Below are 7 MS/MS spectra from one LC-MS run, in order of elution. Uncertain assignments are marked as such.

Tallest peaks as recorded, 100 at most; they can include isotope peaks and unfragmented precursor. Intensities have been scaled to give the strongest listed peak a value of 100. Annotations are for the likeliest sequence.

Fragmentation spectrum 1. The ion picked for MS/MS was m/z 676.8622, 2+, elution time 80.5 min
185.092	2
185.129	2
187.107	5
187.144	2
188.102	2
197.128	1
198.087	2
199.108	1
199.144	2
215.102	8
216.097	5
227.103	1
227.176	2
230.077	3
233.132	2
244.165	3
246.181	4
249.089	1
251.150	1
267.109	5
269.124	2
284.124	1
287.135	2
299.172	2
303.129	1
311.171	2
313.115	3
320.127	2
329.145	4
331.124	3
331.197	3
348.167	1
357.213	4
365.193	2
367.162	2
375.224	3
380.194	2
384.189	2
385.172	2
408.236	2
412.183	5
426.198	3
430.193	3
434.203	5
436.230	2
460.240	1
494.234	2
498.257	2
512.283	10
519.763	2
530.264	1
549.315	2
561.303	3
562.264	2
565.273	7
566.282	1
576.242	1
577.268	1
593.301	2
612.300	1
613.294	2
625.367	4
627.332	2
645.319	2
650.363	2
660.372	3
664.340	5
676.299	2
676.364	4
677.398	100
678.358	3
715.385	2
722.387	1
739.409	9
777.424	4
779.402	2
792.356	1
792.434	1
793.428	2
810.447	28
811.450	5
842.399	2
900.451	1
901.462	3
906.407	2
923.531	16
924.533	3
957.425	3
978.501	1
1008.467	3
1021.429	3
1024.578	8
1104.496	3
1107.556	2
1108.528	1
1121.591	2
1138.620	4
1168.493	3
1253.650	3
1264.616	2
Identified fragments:
246.181,y2 +VK
375.224,y3 +E
512.283,y4 +H
625.367,y5 +L
739.409,y6 +N
810.447,y7 +A
923.531,y8 +L
1024.578,y9 +T
1138.620,y10 +N
1253.650,y11 +D
627.332,y11 2+
215.102,b2 +VD
329.145,b3 +N
430.193,b4 +T
978.501,b9
357.213,y3-H2O
722.387,y6-NH3
792.434,y7-H2O
793.428,y7-NH3
1121.591,y10-NH3
561.303,y10-NH3 2+
412.183,b4-H2O
187.107,a2
185.129,LA internal
188.102,NT-CO internal
198.087,NT-H2O internal
216.097,NT internal
230.077,DN internal
251.150,LH internal
267.109,HE internal
299.172,LAN internal
313.115,DNT-H2O internal
331.124,DNT internal
365.193,NLH internal
380.194,LHE internal
436.230,ANLH internal
494.234,NLHE internal
811.450,y7 M+1
924.533,y8 M+1
Top hit: VDNTLANLHEVK
Confidence in the match: very strong

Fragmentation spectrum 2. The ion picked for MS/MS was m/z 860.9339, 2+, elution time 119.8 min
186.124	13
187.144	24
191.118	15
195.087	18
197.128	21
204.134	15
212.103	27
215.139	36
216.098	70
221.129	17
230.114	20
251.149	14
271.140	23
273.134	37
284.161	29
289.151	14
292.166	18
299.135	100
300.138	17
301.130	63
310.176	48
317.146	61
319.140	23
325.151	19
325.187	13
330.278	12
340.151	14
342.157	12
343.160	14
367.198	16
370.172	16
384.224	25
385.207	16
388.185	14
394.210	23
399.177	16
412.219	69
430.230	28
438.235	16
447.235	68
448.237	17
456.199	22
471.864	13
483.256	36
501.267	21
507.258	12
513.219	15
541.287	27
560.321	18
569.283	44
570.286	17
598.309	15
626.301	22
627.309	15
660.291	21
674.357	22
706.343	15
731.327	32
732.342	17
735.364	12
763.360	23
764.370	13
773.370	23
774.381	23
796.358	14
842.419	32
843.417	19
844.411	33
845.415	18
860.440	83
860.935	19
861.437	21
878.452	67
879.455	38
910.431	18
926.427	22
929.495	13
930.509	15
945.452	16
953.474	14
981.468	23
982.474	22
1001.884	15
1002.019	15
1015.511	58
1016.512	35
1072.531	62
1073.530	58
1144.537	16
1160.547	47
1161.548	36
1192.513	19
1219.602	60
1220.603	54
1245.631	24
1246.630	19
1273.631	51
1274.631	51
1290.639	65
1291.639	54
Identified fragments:
310.176,y2 +YK
447.235,y3 +H
560.321,y4 +I
674.357,y5 +N
878.452,y7 +GF
1015.511,y8 +H
1072.531,y9 +G
1219.602,y10 +F
1290.639,y11 +A
216.098,b3 +SGA
317.146,b4 +T
430.230,b5 +L
501.267,b6 +A
842.419,b9 +FGH
1160.547,b12 +GFN
1273.631,b13 +I
292.166,y2-H2O
299.135,b4-H2O
412.219,b5-H2O
483.256,b6-H2O
289.151,a4
1245.631,a13
860.440,parent 2+
187.144,TL-CO internal
195.087,GH internal
197.128,TL-H2O internal
212.103,GAT-H2O internal
215.139,TL internal
230.114,GAT internal
251.149,IH internal
273.134,HY-CO internal
301.130,HY internal
319.140,GFN internal
342.157,FGH internal
399.177,FGHG internal
456.199,HGFN internal
300.138,b4-H2O M+1
448.237,y3 M+1
843.417,b9 M+1
860.935,parent 2+ M+1
861.437,parent 2+ M+2
879.455,y7 M+1
1016.512,y8 M+1
1073.530,y9 M+1
1161.548,b12 M+1
1220.603,y10 M+1
1246.630,a13 M+1
1274.631,b13 M+1
1291.639,y11 M+1
Top hit: SGATLAFGHGFNIHYK with an M+1 precursor
Confidence in the match: very strong

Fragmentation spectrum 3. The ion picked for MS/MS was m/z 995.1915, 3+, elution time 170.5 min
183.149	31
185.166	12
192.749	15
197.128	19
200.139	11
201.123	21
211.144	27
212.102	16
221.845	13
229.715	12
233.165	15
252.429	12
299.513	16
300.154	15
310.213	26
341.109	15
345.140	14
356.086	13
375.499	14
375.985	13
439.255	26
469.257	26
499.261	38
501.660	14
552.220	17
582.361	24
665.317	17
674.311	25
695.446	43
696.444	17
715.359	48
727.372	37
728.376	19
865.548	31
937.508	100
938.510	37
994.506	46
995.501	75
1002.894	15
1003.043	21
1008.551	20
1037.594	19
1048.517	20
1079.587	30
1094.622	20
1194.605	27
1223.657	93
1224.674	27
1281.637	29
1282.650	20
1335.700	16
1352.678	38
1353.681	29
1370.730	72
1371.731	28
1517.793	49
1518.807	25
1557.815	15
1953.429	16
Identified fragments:
499.261,y4
727.372,y6 +VE
937.508,y8 +PI
469.257,y8 2+
1008.551,y9 +A
1079.587,y10 +A
1194.605,y11 +D
1281.637,y12 +S
1352.678,y13 +A
582.361,b6
695.446,b7 +I
865.548,b9 +GL
1037.594,b11 +GD
1094.622,b12 +G
1223.657,b13 +E
1370.730,b14 +F
1517.793,b15 +F
183.149,PL-CO internal
211.144,PL internal
310.213,PLV internal
345.140,ASDA internal
439.255,PIVE internal
696.444,b7 M+1
728.376,y6 M+1
938.510,y8 M+1
1282.650,y12 M+1
1353.681,y13 M+1
1371.731,b14 M+1
1518.807,b15 M+1
Top hit: KGSPLVIGLGDGEFFIASDAAPIVEHTNK with an M+1 precursor
Confidence in the match: very strong

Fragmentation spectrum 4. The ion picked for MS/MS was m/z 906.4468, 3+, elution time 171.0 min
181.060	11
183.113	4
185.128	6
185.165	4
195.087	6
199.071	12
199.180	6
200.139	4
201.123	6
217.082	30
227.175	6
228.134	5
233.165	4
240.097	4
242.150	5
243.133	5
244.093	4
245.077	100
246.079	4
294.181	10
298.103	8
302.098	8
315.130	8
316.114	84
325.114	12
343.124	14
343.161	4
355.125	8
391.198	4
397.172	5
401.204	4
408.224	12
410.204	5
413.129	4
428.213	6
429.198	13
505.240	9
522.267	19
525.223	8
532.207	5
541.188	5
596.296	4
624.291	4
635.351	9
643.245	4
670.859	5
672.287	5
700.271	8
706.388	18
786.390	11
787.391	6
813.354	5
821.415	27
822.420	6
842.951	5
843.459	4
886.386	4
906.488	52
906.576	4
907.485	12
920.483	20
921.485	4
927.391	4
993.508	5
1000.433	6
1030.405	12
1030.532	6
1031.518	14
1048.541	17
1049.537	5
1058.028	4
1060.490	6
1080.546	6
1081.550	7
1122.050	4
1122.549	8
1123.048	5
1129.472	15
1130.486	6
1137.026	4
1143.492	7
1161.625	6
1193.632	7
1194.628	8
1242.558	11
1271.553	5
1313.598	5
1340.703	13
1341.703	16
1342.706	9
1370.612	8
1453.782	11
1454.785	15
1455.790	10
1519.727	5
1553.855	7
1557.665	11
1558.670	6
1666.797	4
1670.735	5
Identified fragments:
993.508,y8
1080.546,y9 +S
1193.632,y10 +L
1340.703,y11 +F
670.859,y11 2+
1453.782,y12 +I
217.082,b2 +ES
410.204,y7-H2O 2+
199.071,b2-H2O
343.124,b4-H2O
1081.550,y9 M+1
1194.628,y10 M+1
1341.703,y11 M+1
1342.706,y11 M+2
1454.785,y12 M+1
1455.790,y12 M+2
Top hit: ESGSIEQDADMVIFLSRPEMYGIK with an M+2 precursor
Confidence in the match: strong
Competing matches: ESGSIEQ[Deamidated]DADMVIFLSRPEMYGIK with an M+1 precursor (very weak)

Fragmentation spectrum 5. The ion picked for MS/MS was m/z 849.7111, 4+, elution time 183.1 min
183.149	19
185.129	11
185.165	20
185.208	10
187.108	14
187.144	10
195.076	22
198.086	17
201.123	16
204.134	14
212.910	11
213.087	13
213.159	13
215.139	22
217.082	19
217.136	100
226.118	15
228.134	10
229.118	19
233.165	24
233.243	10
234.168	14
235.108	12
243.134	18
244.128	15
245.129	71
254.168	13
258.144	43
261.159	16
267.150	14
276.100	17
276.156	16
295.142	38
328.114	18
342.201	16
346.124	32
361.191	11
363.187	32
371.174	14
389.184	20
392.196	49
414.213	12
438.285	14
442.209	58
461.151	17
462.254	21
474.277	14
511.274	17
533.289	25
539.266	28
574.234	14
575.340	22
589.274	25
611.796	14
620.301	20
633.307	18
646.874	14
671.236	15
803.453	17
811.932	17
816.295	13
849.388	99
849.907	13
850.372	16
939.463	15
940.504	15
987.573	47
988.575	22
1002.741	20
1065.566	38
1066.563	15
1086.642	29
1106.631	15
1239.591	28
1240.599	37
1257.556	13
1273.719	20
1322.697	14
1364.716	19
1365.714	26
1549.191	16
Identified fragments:
276.156,y2 +EK
363.187,y3 +S
462.254,y4 +V
575.340,y5 +I
803.453,y7 +EV
987.573,y9 +AL
1086.642,y10 +V
1065.566,y19 2+
245.129,b2 +IM
389.184,b4 +SG
258.144,y2-H2O
371.174,b4-H2O
217.136,a2
361.191,a4
276.100,MSG internal
342.201,LEV internal
438.285,PALR internal
988.575,y9 M+1
Top hit: IMSGIPALRQPTVSDLADKEWVALEVIVSEK with an M+1 precursor
Confidence in the match: moderate
Competing matches: IMSGIPALRQ[Deamidated]PTVSDLADKEWVALEVIVSEK (very weak)

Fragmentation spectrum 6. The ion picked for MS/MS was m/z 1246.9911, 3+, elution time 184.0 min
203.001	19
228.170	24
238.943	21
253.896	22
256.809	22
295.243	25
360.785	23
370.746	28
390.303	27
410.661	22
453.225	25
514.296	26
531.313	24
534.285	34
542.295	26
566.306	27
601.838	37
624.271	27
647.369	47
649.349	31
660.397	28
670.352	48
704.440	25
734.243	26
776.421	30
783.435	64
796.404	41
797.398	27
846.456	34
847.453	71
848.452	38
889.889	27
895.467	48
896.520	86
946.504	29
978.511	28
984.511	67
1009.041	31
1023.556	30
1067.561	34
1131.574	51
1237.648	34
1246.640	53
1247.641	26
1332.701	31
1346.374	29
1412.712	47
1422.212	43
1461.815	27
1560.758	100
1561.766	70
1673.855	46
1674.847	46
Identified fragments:
534.285,y6
647.369,y7 +L
776.421,y8 +E
847.453,y9 +A
984.511,y10 +H
1131.574,y11 +F
1560.758,y16
1673.855,y17 +I
228.170,b2 +VK
542.295,b5 +DQA
670.352,b7 +GA
783.435,b8 +L
896.520,b9 +I
1461.815,b14
846.456,b16 2+ +TE
946.504,b18 2+ +VT
1412.712,y28-NH3 2+
1023.556,b20-H2O 2+
514.296,a5
453.225,PAHF internal
566.306,PAHFI internal
848.452,y9 M+1
1561.766,y16 M+1
1674.847,y17 M+1
Top hit: VKDQAGALIPAHFITEVTATIGGDTVFHAELGSGVSK with an M+2 precursor
Confidence in the match: strong

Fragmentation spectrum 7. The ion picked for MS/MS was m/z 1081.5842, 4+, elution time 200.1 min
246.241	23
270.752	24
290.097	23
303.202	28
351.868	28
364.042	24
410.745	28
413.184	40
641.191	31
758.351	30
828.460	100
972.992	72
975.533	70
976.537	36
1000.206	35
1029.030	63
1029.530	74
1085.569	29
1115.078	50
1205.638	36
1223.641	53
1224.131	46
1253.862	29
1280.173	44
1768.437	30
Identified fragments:
303.202,y3 +GVK
828.460,y7
975.533,y8 +F
1205.638,y10 +VM
758.351,b6
1029.030,b18 2+
1085.569,b19 2+ +I
413.184,PWE internal
976.537,y8 M+1
1029.530,b18 2+ M+1
Top hit: GYDKFFPTFLAKDGIGWLIGFALLVYLAVMFPWEIGVK with an M+1 precursor
Confidence in the match: weak

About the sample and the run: The sample derives from Chlorobaculum tepidum TLS. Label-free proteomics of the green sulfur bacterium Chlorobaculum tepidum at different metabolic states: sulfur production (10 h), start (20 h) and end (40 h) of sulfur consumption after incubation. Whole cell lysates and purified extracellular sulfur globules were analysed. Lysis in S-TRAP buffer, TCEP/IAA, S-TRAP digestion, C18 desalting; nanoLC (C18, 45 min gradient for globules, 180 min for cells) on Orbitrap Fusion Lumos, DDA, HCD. Sample conditions: material: whole cell lysate; time: 20 hours post incubation. The proteins had been digested by trypsin. Fragmentation by HCD.